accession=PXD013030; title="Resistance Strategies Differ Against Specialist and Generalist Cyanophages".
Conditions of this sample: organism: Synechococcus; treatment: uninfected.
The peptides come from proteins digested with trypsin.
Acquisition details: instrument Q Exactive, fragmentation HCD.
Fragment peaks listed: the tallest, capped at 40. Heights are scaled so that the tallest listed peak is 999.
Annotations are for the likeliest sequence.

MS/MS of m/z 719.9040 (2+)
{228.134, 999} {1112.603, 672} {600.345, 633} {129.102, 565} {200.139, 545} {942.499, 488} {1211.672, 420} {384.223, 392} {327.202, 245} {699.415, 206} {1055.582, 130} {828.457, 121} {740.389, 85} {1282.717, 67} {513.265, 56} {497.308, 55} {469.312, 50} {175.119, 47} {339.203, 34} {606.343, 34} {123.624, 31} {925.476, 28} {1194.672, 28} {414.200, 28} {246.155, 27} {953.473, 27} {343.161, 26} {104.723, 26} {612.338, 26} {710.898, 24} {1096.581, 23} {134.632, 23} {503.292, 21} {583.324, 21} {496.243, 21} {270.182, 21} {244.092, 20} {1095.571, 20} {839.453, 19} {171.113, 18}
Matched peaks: 175.119 = y1; 246.155 = y2; 503.292 = y5; 600.345 = y6; 699.415 = y7; 828.457 = y8; 942.499 = y9; 1055.582 = y10; 1112.603 = y11; 1211.672 = y12; 606.343 = y12++; 1282.717 = y13; 228.134 = b2; 327.202 = b3; 384.223 = b4; 497.308 = b5; 740.389 = b7; 839.453 = b8; 583.324 = y6-NH3; 925.476 = y9-NH3; 1095.571 = y11-NH3; 129.102 = a1; 200.139 = a2; 469.312 = a5; 710.898 = precursor-H2O++; 171.113 = int AV; 244.092 = int NE; 270.182 = int VGI; 343.161 = int NEV; 414.200 = int GINE; 1096.581 = y11-NH3 isotope
Best hit: [Carbamidomethyl]-VAVGINEVPSGLAR
Probability correct: 0.85
PTMs: carbamidomethylation on the N-terminus
Elemental formula: C62H107N19O20
Calculated mass: 1437.7940 Da
Cleavages seen: 11 of 13
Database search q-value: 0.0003
Order taken from the database: S10-L12